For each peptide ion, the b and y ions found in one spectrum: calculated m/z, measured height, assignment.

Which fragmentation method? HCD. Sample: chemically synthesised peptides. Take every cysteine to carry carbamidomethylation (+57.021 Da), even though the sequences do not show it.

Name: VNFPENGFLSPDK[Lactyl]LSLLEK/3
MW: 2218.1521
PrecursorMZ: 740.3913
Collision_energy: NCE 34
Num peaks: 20
147.11 292 y1
214.12 755 b2
276.16 192 y2
361.19 105 b3
389.24 168 y3
502.32 166 y4
557.82 861 y9^2
587.28 52 b5
589.36 500 y5
601.34 161 y10^2
701.33 52 b6
702.44 363 y6
758.35 257 b7
902.56 314 y7
905.42 183 b8
1017.58 337 y8
1018.50 45 b9
1114.64 999 y9
1201.67 491 y10
1314.75 176 y11

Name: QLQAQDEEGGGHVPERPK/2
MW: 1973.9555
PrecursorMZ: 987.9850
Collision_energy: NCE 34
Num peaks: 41
147.11 5 y1
242.15 115 b2
244.17 33 y2
370.21 118 b3
400.27 95 y3
441.25 48 b4
488.77 2 y9^2
517.28 9 y10^2
529.31 25 y4
569.30 11 b5
581.80 7 y11^2
626.36 999 y5
646.32 19 y12^2
684.33 10 b6
703.84 12 y13^2
725.43 141 y6
767.87 13 y14^2
803.38 36 y15^2
813.37 6 b7
862.49 65 y7
866.41 6 b16^2
867.41 33 y16^2
914.93 14 b17^2
919.51 51 y8
923.96 17 y17^2
942.42 5 b8
976.53 61 y9
999.44 3 b9
1033.55 230 y10
1056.46 2 b10
1113.48 5 b11
1162.60 130 y11
1250.54 67 b12
1291.64 138 y12
1349.61 52 b13
1406.67 177 y13
1534.72 89 y14
1575.70 4 b15
1605.76 134 y15
1733.82 36 y16
1846.90 2 y17

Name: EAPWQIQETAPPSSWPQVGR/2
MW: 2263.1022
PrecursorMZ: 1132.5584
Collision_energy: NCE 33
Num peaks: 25
175.12 93 y1
201.09 18 b2
232.14 66 y2
298.14 24 b3
331.21 27 y3
555.79 17 y10^2
556.32 237 y5
612.28 40 b5
725.36 53 b6
742.40 62 y6
829.43 37 y7
853.42 20 b7
916.46 17 y8
982.46 10 b8
1013.52 70 y9
1083.51 20 b9
1110.57 999 y10
1154.55 10 b10
1181.61 177 y11
1282.65 182 y12
1411.70 133 y13
1522.72 68 b14
1539.76 172 y14
1652.84 117 y15
1780.90 22 y16

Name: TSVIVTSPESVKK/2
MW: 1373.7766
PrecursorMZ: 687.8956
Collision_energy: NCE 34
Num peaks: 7
147.11 740 y1
189.09 34 b2
288.16 33 b3
401.24 282 b4
500.31 218 b5
601.36 106 b6
688.39 999 b7

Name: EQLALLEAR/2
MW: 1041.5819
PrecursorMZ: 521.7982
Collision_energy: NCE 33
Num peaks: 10
175.12 370 y1
246.16 435 y2
258.11 320 b2
301.19 21 y5^2
371.19 41 b3
375.20 234 y3
488.28 631 y4
601.37 742 y5
672.40 999 y6
785.49 893 y7

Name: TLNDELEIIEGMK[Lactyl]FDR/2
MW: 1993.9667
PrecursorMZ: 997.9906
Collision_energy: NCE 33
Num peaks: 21
175.12 400 y1
215.14 249 b2
290.15 73 y2
329.18 68 b3
437.21 115 y3
444.21 167 b4
573.25 133 b5
637.33 188 y4
686.34 57 b6
768.37 97 y5
815.38 72 b7
825.39 745 y6
928.46 28 b8
954.43 682 y7
1067.52 999 y8
1180.60 739 y9
1309.65 656 y10
1422.73 383 y11
1551.77 92 y12
1666.80 95 y13
1780.84 77 y14

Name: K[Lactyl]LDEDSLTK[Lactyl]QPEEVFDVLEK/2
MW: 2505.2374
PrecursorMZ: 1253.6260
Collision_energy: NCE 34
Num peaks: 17
147.11 229 y1
276.16 118 y2
314.21 275 b2
389.24 185 y3
429.23 393 b3
488.31 235 y4
603.33 185 y5
673.30 150 b5
750.40 178 y6
760.34 124 b6
974.47 83 b8
1059.51 88 b17^2
1107.56 80 y9
1204.61 999 y10
1332.67 101 y11
1532.78 120 y12
1633.83 229 y13

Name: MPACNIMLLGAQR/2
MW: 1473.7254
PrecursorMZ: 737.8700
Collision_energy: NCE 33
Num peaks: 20
175.12 185 y1
229.10 118 b2
300.14 315 b3
303.18 63 y2
374.21 64 y3
431.24 432 y4
460.17 59 b4
544.32 342 y5
574.21 87 b5
657.40 387 y6
672.35 191 y12^2
687.30 112 b6
788.44 999 y7
818.34 22 b7
901.53 337 y8
931.42 21 b8
1015.57 522 y9
1175.60 512 y10
1246.64 574 y11
1343.69 140 y12